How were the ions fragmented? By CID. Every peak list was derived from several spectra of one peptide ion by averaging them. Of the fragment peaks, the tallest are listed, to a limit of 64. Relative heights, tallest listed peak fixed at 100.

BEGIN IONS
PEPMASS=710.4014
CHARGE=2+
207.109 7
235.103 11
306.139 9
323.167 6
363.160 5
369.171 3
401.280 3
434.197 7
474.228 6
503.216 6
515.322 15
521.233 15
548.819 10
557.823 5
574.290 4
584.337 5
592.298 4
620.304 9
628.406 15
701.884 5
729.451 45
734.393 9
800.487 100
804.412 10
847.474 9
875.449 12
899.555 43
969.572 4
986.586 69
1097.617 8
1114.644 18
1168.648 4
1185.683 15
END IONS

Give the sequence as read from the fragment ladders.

Precursor (2+) at m/z 710.4014: neutral mass 1418.788 Da.

y series, reading in from the C-terminus, initial value water plus a proton (19.018):
y 401.280: +382.262 = a gap (residues unknown)
y 515.322: +114.042 = N
y 628.406: +113.084 = L/I
y 729.451: +101.045 = T
y 800.487: +71.036 = A
y 899.555: +99.068 = V
y 986.586: +87.031 = S
y 1114.644: +128.058 = Q
y 1185.683: +71.039 = A
From the end of the y ladder to the whole peptide (MH+): 234.11 = tentatively A + Y, or F + S, or H + P, order unknown

b series, N-terminal end first, starting from the mass of a proton (1.007):
b2 235.103: +234.096 = tentatively A + Y, or F + S, or H + P, order unknown
b3 306.139: +71.036 = A
b4 434.197: +128.058 = Q
b5 521.233: +87.036 = S

These singly charged ions give only part of the sequence: <gap 234.096>AQSVATLN<gap 382.262>. Leu and Ile weigh the same, so both are written L.

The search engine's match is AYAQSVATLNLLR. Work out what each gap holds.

- AY: calculated 234.100, observed 234.096
- LLR: calculated 382.269, observed 382.262
Its calculated mass is 1418.788 Da, and the precursor gives 1418.788.

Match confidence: 0.99
Peak assignments:
401.280,y3
515.322,y4
628.406,y5
729.451,y6
800.487,y7
899.555,y8
986.586,y9
1114.644,y10
557.823,y10^2
1185.683,y11
235.103,b2
306.139,b3
434.197,b4
521.233,b5
1097.617,y10-NH3
548.819,y10-H2O^2
1168.648,y11-NH3
584.337,y11-H2O^2
503.216,b5-H2O
207.109,a2
701.884,precursor-NH3^2
363.160,int YAQ